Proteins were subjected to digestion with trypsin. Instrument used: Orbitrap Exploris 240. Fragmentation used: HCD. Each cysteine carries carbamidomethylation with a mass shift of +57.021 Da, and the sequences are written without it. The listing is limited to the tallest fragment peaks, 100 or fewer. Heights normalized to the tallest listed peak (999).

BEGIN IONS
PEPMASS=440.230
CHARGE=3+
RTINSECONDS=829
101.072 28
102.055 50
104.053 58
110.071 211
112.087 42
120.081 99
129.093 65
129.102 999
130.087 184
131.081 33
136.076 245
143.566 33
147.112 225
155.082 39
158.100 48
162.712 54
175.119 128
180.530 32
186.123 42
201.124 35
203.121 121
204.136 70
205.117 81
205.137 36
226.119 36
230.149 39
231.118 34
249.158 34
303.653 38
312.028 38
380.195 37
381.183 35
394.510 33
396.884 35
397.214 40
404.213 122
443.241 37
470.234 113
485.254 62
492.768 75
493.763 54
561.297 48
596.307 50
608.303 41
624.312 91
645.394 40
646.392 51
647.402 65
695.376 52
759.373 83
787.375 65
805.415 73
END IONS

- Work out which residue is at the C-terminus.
  Lysine, written K.

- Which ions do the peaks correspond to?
  102.055: immonium E, 112.087: immonium R-NH3, 129.102: y1-H2O, 130.087: y1-NH3, 136.076: immonium Y, 147.112: y1, 186.123: y2-H2O, 204.136: y2, 303.653: b6-H2O^2, 404.213: y4, 470.234: b4, 493.763: b9^2, 624.312: b6, 695.376: y6, 787.375: b7

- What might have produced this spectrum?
  1. SPREPGYKAEGK - very strong, 99%

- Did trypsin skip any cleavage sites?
  2 altogether: after R3 and K8.

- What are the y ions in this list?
  y1, y2, y4 and y6.

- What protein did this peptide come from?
  Thyroid hormone receptor-associated protein 3 (THRAP3, Q9Y2W1), residues 698 to 709.

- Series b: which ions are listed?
  b4, b6, b7 and b9.